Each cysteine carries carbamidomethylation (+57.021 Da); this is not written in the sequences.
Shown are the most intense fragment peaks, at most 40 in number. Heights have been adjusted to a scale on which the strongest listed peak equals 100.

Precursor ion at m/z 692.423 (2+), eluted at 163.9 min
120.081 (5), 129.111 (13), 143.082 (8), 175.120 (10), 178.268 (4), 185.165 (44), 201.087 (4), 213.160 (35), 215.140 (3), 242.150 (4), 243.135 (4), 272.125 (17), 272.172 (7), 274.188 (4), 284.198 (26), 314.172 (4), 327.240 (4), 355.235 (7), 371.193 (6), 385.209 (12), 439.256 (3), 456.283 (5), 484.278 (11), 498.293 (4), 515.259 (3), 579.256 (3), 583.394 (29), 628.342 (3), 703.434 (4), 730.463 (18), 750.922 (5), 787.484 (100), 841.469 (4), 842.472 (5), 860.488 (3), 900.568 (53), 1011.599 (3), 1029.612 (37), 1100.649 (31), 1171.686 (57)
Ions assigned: 175.120 y1+, 274.188 y2+, 583.394 y5+, 730.463 y6+, 787.484 y7+, 900.568 y8+, 1029.612 y9+, 1100.649 y10+, 1171.686 y11+, 213.160 b2+, 284.198 b3+, 355.235 b4+, 484.278 b5+, 1011.599 b10+, 185.165 a2+, 327.240 a4+, 456.283 a5+, 143.082 AA internal, 201.087 AE internal, 215.140 EI-CO internal, 242.150 VAA internal, 243.135 EI internal, 272.125 AAE internal, 314.172 AEI internal, 371.193 VAAE internal, 385.209 AAEI internal, 120.081 Imm-F
ID: LVAAEIGFPLVVR
Confidence in the match: very high
Other contenders: none found
PTMs: none
Formula: C66H110N16O16
Calculated mass: 1382.8286 Da
Intensity explained: 90%
Bond coverage: 10 of 12
Observed mass: 1382.831 Da

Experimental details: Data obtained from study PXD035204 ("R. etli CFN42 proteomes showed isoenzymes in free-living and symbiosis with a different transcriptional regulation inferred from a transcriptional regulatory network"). Material from Rhizobium etli CFN 42 was analysed. Sample conditions: strain: CFN42; material: free-living cells; setting: free-living culture; time: 6 h growth; medium: minimal medium with ammonium chloride and succinate. The protein sample was treated with trypsin for digestion. Instrument: LTQ (fragmentation by HCD).